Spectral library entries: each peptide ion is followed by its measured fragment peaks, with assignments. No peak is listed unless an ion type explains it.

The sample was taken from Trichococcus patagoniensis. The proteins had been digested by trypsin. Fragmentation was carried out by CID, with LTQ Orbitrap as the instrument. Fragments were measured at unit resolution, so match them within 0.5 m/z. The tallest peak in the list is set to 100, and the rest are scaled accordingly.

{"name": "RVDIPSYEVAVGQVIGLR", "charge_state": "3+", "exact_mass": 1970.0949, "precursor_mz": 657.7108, "x": [345.12, 484.23, 565.44, 615.09, 707.72, 757.12, 813.61, 841.42, 898.81], "i": [13, 8, 33, 52, 10, 53, 100, 22, 40], "label": ["y3", "b4", "b10^2+", "b11^2+", "b13^2+", "b14^2+", "b15^2+", "y8", "b17^2+"]}
ID confidence: very strong, 99%

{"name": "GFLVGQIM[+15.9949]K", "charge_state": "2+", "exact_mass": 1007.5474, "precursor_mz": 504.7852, "x": [318.08, 388.99, 402.65, 574.15, 592.11, 602.07, 691.05, 804.39, 862.18], "i": [6, 19, 32, 8, 96, 10, 100, 8, 24], "label": ["b3", "y3-H2O or a4", "y7^2+", "a6 or y5-H2O", "y5", "b6", "y6", "y7", "b8"]}
ID confidence: very strong, 99%